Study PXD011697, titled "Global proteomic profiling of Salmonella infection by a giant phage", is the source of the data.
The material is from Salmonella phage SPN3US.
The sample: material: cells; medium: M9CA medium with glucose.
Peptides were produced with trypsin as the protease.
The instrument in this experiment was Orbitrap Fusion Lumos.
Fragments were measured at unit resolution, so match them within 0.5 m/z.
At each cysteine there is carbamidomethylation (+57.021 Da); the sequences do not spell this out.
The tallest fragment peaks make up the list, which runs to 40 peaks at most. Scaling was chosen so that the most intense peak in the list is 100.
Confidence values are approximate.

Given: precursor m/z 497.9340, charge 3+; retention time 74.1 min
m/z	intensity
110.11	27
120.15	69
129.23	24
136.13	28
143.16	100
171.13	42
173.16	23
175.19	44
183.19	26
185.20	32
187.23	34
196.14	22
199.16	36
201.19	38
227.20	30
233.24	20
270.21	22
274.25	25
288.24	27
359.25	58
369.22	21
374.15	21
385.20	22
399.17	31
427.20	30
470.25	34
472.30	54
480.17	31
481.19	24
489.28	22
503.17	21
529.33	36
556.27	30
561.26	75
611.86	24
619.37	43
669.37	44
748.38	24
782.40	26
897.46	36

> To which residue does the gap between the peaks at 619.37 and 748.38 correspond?
The distance between the peaks is 129.01, which fits the residue mass of glutamate (E), 129.04.

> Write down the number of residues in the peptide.
Residues: 13.

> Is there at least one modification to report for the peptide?
Yes, it carries oxidation on M7.

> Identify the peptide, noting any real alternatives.
GIVTPEM(+15.99)EFIAIR, firm, 99%

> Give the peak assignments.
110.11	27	unknown
120.15	69	imm F
129.23	24	unknown
136.13	28	unknown
143.16	100	a2
171.13	42	b2
173.16	23	unknown
175.19	44	y1
183.19	26	unknown
185.20	32	unknown
187.23	34	unknown
196.14	22	unknown
199.16	36	unknown
201.19	38	unknown
227.20	30	unknown
233.24	20	unknown
270.21	22	b3
274.25	25	unknown
288.24	27	y2
359.25	58	y3
369.22	21	unknown
374.15	21	unknown
385.20	22	unknown
399.17	31	unknown
427.20	30	unknown
470.25	34	unknown
472.30	54	y4
480.17	31	unknown
481.19	24	unknown
489.28	22	unknown
503.17	21	unknown
529.33	36	unknown
556.27	30	unknown
561.26	75	y9²⁺
611.86	24	y10²⁺
619.37	43	y5
669.37	44	unknown
748.38	24	y6
782.40	26	unknown
897.46	36	unknown

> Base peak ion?
m/z 143.16 is due to a2, that is, the first 2 residues (GI), charge 1+, minus CO.

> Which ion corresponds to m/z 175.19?
m/z 175.19 is identified as y1, representing the last residue (R), charge 1+.